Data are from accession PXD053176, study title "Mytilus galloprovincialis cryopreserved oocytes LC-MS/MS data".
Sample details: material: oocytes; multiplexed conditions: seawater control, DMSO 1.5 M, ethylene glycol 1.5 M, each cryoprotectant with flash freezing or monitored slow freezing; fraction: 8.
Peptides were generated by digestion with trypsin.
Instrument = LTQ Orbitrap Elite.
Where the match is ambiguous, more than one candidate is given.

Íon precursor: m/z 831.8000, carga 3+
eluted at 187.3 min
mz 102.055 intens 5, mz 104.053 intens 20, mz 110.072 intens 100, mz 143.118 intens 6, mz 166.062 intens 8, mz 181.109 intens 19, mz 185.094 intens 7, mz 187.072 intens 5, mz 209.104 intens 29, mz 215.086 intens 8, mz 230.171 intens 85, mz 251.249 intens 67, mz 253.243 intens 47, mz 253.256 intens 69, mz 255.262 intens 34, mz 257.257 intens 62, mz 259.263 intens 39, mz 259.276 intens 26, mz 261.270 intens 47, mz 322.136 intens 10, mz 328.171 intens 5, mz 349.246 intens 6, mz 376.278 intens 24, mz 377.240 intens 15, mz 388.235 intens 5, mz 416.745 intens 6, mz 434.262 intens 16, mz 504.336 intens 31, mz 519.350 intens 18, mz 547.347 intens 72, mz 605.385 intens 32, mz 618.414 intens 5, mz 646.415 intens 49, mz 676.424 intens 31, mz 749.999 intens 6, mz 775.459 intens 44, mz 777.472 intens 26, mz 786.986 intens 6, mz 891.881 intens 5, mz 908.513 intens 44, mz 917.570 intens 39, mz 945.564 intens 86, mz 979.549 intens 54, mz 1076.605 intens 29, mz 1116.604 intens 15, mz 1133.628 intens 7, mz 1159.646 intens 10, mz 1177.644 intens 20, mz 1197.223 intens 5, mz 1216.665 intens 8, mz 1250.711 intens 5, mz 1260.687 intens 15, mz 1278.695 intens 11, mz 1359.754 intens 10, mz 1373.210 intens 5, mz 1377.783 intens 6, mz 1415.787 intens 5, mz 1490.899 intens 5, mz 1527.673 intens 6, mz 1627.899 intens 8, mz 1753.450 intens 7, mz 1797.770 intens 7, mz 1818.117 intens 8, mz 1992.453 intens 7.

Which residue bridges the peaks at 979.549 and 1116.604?
Observed difference: 137.055. Matching residue: histidine (H). Residue mass: 137.059.

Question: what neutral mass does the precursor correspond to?
2492.378 Da; that is (m/z − 1.00728) times 3.

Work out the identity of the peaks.
m/z 376.28: y1
m/z 504.34: y2
m/z 605.39: y3
m/z 676.42: y4
m/z 777.47: y5
m/z 908.51: y6
m/z 979.55: y7
m/z 1116.60: y8
m/z 377.24: b1
m/z 434.26: b2
m/z 547.35: b3
m/z 646.42: b4
m/z 775.46: b5
m/z 945.56: b7
m/z 1076.61: b8
m/z 1177.64: b9
m/z 1278.70: b10
m/z 1377.78: b11
m/z 1159.65: b9-H2O
m/z 1260.69: b10-H2O
m/z 1359.75: b11-H2O
m/z 349.25: a1
m/z 519.35: a3
m/z 917.57: a7
m/z 1250.71: a10
m/z 181.11: int(HA-CO)
m/z 187.07: int(EG)
m/z 209.10: int(HA)
m/z 102.06: E immonium
m/z 104.05: M immonium
m/z 110.07: H immonium
m/z 230.17: cleaved tag

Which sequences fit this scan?
[+229.1629]-FGIVEGLMTTVHAMTATQK[+229.1629] - firm

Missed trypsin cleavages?
Missed sites: 0.